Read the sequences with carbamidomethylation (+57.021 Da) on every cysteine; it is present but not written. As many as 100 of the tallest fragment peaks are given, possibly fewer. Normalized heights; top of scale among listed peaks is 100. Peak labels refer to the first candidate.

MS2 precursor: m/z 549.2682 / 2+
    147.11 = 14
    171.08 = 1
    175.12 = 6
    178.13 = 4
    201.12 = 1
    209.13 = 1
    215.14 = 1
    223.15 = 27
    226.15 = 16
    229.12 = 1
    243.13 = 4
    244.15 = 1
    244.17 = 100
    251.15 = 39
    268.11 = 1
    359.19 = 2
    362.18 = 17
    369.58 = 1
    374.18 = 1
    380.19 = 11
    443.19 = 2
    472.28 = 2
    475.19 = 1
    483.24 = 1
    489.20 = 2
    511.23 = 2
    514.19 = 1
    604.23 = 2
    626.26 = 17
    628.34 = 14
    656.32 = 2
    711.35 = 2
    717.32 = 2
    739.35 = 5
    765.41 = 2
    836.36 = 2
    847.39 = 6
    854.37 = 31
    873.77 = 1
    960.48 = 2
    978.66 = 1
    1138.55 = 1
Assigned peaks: 147.11 (y1); 244.17 (y2); 359.19 (y3); 472.28 (y4); 847.39 (y7); 960.48 (y8); 251.15 (b2); 380.19 (b3); 511.23 (b4); 626.26 (b5); 739.35 (b6); 854.37 (b7); 226.15 (y2-H2O); 362.18 (b3-H2O); 836.36 (b7-H2O); 223.15 (a2); 711.35 (a6); 201.12 (internal-DI-CO); 215.14 (internal-LE-CO); 229.12 (internal-DI); 243.13 (internal-LE); 374.18 (internal-LEM); 475.19 (internal-MDID)
Best candidate: HLEMDIDPK 99%
Chemical formula: C47H76N12O16S | Backbone bonds with an ion: 8 of 8 | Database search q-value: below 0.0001 | Order not fixed by the main ion series: none

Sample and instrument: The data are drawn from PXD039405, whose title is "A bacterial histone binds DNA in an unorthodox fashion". Sample details: organism: Bdellovibrio bacteriovorus; material: cells; extract: whole cell extract; method: Q Exactive, HCD, 120 min gradient. Proteolytic enzyme: trypsin. The peptide ions were fragmented by HCD.